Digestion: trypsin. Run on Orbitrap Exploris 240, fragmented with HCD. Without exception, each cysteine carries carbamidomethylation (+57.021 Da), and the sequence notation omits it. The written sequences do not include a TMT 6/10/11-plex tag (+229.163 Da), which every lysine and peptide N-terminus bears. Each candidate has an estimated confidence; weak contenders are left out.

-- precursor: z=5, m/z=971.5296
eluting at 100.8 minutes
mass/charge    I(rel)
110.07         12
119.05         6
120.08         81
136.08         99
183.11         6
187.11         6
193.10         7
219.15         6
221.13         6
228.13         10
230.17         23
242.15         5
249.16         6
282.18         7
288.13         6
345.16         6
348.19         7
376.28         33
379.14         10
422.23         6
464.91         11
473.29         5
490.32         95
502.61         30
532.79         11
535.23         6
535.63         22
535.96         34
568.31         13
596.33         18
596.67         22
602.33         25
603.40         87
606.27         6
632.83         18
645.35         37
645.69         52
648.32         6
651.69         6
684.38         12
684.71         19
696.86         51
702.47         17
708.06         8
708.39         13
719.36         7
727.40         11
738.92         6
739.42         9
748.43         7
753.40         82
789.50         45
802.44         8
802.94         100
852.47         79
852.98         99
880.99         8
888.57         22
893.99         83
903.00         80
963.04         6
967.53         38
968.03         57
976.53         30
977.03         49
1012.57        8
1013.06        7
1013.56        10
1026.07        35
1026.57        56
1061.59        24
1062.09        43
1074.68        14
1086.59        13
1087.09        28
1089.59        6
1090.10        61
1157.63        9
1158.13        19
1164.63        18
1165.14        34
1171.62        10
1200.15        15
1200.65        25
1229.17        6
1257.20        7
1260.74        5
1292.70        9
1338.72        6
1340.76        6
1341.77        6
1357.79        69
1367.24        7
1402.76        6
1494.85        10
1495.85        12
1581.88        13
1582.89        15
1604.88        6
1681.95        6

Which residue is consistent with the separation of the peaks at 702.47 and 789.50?
Between the peaks lies a gap of 87.03, matching serine (S), for which the residue mass is 87.03.

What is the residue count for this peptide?
39 residues long.

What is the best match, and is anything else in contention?
SECTKAEQLVVTFVAGYIAGVFCAIVSHPADSVVSVLNK
Confidence: firm
Other contenders: none

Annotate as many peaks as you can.
| m/z | ion |
|---|---|
| 110.07 | immonium H |
| 120.08 | immonium F |
| 136.08 | immonium Y |
| 187.11 | internal VS |
| 228.13 | internal LN |
| 230.17 | whole tag |
| 242.15 | internal QL |
| 345.16 | internal CAI |
| 348.19 | internal VTF |
| 376.28 | y(1) |
| 379.14 | internal FCA |
| 473.29 | y(2)-17 |
| 490.32 | y(2) |
| 532.79 | b(5)^2+ |
| 568.31 | b(6)^2+ |
| 603.40 | y(3) |
| 606.27 | b(3) |
| 632.83 | b(7)^2+ |
| 696.86 | b(8)^2+ |
| 702.47 | y(4) |
| 738.92 | y(12)-18^2+ |
| 739.42 | y(12)-17^2+ |
| 753.40 | b(9)^2+ |
| 789.50 | y(5) |
| 802.94 | b(10)^2+ |
| 852.47 | b(11)^2+ |
| 852.98 | b(11)^2+ M+1 |
| 888.57 | y(6) |
| 893.99 | b(12)-18^2+ |
| 903.00 | b(12)^2+ |
| 967.53 | b(13)-18^2+ |
| 968.03 | b(13)-18^2+ M+1 |
| 976.53 | b(13)^2+ |
| 977.03 | b(13)^2+ M+1 |
| 1013.06 | y(17)^2+ |
| 1013.56 | y(17)^2+ M+1 |
| 1026.07 | b(14)^2+ |
| 1026.57 | b(14)^2+ M+1 |
| 1061.59 | b(15)^2+ |
| 1062.09 | b(15)^2+ M+1 |
| 1074.68 | y(8) |
| 1086.59 | y(18)^2+ |
| 1087.09 | y(18)^2+ M+1 |
| 1090.10 | b(16)^2+ |
| 1164.63 | y(20)^2+ |
| 1165.14 | y(20)^2+ M+1 |
| 1171.62 | b(17)^2+ |
| 1200.15 | y(21)^2+ |
| 1200.65 | y(21)^2+ M+1 |
| 1260.74 | y(10) |
| 1340.76 | y(11)-17 |
| 1341.77 | y(11)-17 M+1 |
| 1357.79 | y(11) |
| 1494.85 | y(12) |
| 1495.85 | y(12) M+1 |
| 1581.88 | y(13) |
| 1582.89 | y(13) M+1 |
| 1604.88 | b(10) |